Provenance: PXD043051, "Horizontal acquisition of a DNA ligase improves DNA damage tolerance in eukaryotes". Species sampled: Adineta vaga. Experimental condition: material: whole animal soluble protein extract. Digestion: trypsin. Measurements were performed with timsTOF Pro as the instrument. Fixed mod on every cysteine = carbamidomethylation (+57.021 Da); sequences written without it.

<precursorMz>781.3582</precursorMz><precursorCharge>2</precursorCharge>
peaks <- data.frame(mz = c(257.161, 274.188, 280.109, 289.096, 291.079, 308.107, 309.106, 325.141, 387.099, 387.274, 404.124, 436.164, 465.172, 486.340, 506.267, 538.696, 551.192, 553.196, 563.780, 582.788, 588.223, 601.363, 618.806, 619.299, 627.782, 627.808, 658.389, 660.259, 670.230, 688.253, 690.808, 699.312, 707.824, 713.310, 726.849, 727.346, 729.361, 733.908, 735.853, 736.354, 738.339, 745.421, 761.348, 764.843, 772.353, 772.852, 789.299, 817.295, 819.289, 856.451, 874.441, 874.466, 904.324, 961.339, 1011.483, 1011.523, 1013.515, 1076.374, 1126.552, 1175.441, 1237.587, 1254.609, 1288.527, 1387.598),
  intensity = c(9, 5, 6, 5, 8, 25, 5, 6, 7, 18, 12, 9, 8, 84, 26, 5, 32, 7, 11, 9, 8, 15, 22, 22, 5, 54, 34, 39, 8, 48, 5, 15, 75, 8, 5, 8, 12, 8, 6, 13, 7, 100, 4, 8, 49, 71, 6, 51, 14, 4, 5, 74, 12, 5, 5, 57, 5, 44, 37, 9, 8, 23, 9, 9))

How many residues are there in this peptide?
13 amino acid residues.

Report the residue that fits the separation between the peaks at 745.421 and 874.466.
Gap: 129.045 | Match: glutamate (E) | Residue mass: 129.043

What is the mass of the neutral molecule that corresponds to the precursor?
By the relation M = (m/z − 1.00728) × 2, M is 1560.702 Da.

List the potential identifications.
FCQDHESGDVLVR
Confidence in the match: firm, 99%
Next best: n/a

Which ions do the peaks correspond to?
y2 (274.19), y3 (387.27), y4 (486.34), y5 (601.36), y6 (658.39), y7 (745.42), y8 (874.47), y9 (1011.52), y9 2+ (506.27), y10 (1126.55), y10 2+ (563.78), y11 (1254.61), y11 2+ (627.81), y12 2+ (707.82), b2 (308.11), b3 (436.16), b4 (551.19), b5 (688.25), b6 (817.30), b7 (904.32), b8 (961.34), b9 (1076.37), b9 2+ (538.70), b10 (1175.44), b10 2+ (588.22), b11 (1288.53), b12 (1387.60), y2-NH3 (257.16), y8-H2O (856.45), y11-NH3 (1237.59), y11-H2O 2+ (618.81), y11-NH3 2+ (619.30), y12-NH3 2+ (699.31), a2 (280.11), a5 (660.26), a6 (789.30), precursor-H2O 2+ (772.35), precursor-NH3 2+ (772.85), int CQ (289.10), int CQD (404.12)

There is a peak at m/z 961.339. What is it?
Ion b8 is the peak at m/z 961.339: the first 8 residues (FCQDHESG), charge 1+.

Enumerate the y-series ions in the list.
y2, y3, y4, y5, y6, y7, y8, y9, y10, y11 and y12.

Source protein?
Guanine nucleotide-binding protein subunit gamma (XAT740_LOCUS12825, A0A814GCX0, Adineta ricciae), residues 585 to 597; it is shared, with other genes numbering 1.